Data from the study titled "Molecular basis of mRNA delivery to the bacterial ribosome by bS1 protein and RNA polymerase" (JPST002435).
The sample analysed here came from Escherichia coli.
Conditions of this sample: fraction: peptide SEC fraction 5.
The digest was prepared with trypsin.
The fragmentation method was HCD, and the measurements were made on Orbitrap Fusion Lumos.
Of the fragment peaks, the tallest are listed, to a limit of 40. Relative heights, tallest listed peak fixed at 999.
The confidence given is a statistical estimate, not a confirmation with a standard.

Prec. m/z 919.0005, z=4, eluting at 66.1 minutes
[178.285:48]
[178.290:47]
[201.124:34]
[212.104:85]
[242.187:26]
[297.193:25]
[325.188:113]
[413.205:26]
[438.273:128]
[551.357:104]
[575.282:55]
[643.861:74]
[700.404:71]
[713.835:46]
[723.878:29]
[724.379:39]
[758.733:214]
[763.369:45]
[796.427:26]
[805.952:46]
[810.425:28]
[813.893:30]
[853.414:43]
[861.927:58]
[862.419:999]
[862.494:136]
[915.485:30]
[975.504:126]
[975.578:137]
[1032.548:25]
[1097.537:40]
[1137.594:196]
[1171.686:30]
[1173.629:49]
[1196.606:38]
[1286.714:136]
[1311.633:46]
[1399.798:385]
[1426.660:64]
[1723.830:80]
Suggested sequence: DISPQAPTHILIIPNILIPTVN[Deamidated]DVSAEHEQALGR (confidence 0.90)
Chemical formula: C163H266N44O52; Theoretical neutral mass: 3671.9523 Da; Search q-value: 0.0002; Protein match: Purine nucleoside phosphoramidase (hinT, P0ACE8); Location: 31-64; Protein's organism: Escherichia coli; Neutral mass: 3671.973 Da
Marked peaks:
201.124: a2
212.104: int. PN
325.188: int. IPN
413.205: b4
438.273: int. IIPN
551.357: int. PNILI
575.282: y16(3+)
643.861: b12(2+)
700.404: b13(2+)
713.835: y13(2+)
758.733: y21(3+)
763.369: y14(2+)
796.427: y22(3+)
805.952: b15(2+)
810.425: y7
813.893: y15(2+)
853.414: y16-H2O(2+)
862.419: y16(2+)
862.494: b16(2+)
975.504: y18(2+)
975.578: b18(2+)
1097.537: y10
1137.594: y21(2+)
1173.629: b11
1196.606: y11
1286.714: b12
1311.633: y12
1399.798: b13
1426.660: y13
1723.830: y16